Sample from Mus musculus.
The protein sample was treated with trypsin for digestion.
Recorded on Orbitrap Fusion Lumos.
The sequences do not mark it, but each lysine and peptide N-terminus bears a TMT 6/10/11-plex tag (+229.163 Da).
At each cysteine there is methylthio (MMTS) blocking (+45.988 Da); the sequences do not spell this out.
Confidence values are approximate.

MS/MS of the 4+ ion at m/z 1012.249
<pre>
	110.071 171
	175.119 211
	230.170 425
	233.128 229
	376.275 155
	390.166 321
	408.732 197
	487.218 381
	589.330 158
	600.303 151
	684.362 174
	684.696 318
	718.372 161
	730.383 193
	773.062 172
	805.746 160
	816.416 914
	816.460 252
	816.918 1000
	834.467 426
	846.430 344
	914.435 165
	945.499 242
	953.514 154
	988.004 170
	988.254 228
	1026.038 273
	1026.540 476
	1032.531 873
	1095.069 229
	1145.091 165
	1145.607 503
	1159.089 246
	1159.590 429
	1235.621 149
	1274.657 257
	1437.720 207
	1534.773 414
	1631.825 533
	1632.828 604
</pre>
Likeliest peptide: VRS[+79.9663]FDHPGKDVEQDHEPPYEISVQEEITAR
Confidence: fairly high
Mods: phosphorylation on S3 | Formula: C168[13C]8H272N45[15N]2O60P | Calculated monoisotopic mass: 4044.9624 Da | Bond coverage: 12 of 29 | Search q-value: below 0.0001 | Protein: 4'-phosphopantetheine phosphatase (Pank4, Q80YV4) | Position in protein: 61-90 | Protein's organism: Mus musculus | Neutral mass: 4044.967 Da | Order not fixed by the main ion series: V1-D5, H6-E16, E26-A29
Interpreted peaks: 110.071 is immonium H, 175.119 is y1, 230.170 is whole tag, 390.166 is int. PYE, 408.732 is b5-H3PO4^2, 487.218 is int. EPPY, 589.330 is y5, 600.303 is int. PPYEI, 718.372 is y6, 816.416 is y14^2, 816.460 is b5-H3PO4, 816.918 is y14^2 isotope, 846.430 is y7, 914.435 is b5, 945.499 is y8, 953.514 is b6-H3PO4, 1026.038 is b14-H3PO4^2, 1026.540 is b14-H3PO4^2 isotope, 1032.531 is y9, 1145.607 is y10, 1159.089 is b16-H3PO4^2, 1159.590 is b16-H3PO4^2 isotope, 1274.657 is y11, 1437.720 is y12, 1534.773 is y13, 1631.825 is y14, 1632.828 is y14 isotope